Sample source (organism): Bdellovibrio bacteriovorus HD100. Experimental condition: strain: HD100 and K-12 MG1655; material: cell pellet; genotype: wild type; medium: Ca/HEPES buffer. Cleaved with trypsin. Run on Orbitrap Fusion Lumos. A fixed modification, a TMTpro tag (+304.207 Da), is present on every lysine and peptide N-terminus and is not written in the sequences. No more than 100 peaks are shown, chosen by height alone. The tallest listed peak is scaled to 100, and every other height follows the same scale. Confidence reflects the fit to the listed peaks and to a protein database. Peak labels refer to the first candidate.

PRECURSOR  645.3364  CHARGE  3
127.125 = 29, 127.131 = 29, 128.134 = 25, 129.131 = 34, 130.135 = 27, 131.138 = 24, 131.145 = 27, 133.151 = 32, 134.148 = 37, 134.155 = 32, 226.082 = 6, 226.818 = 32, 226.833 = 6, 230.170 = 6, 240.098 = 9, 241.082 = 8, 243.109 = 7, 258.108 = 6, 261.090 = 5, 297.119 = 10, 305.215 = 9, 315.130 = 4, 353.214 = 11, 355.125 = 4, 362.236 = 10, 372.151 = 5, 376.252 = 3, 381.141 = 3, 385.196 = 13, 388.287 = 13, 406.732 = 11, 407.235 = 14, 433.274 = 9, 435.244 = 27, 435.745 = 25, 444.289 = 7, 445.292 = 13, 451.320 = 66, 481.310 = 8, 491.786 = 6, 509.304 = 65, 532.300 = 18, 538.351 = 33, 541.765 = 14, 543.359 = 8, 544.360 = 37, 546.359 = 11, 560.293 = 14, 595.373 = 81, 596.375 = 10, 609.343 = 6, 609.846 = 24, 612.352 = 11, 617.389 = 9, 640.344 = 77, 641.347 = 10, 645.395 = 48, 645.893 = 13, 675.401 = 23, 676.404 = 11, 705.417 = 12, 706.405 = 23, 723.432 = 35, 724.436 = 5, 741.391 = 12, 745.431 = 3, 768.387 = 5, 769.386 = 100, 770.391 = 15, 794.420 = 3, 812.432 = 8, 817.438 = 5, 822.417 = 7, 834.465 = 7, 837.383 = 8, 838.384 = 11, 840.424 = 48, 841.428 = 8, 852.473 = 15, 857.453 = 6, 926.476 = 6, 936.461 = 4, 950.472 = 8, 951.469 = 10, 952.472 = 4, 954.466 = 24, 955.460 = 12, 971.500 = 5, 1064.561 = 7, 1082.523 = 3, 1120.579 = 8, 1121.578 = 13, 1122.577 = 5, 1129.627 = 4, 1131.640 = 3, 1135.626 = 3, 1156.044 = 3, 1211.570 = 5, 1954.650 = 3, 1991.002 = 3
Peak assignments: {"769.386": "b4", "595.373": "y3", "640.344": "b3", "451.320": "y1", "509.304": "b2", "840.424": "b5", "134.148": "reporter", "723.432": "y4", "129.131": "reporter", "538.351": "y2", "134.155": "reporter", "133.151": "reporter", "127.125": "reporter", "127.131": "reporter", "130.135": "reporter", "131.145": "reporter", "128.134": "reporter", "954.466": "b6", "131.138": "reporter", "706.405": "y4-17", "770.391": "b4 M+1", "852.473": "y5", "705.417": "y4-18", "741.391": "a4", "353.214": "y4-18^2", "612.352": "a3", "641.347": "b3 M+1", "297.119": "int EAN-18", "362.236": "b1", "596.375": "y3 M+1", "240.098": "int QE-18", "305.215": "cleaved tag", "812.432": "a5", "481.310": "a2", "841.428": "b5 M+1", "822.417": "b5-18", "243.109": "int NQ", "834.465": "y5-18", "258.108": "int QE", "926.476": "a6", "261.090": "int ME", "724.436": "y4 M+1", "1211.570": "b8", "372.151": "int NQE", "936.461": "b6-18", "315.130": "int EAN", "1082.523": "b7"}
Hits:
* GFMEANQEQGSK (firm, 99%)
Mods: only the fixed ones
Formula: C70[13C]14H134N18[15N]4O27S
Bond coverage: 11 of 11
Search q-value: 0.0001
Protein: Uncharacterized protein (Bd3558, Q6MHI4)
Organism: Bdellovibrio bacteriovorus
Precursor neutral mass: 1932.987 Da
Order not shown by the fragments: none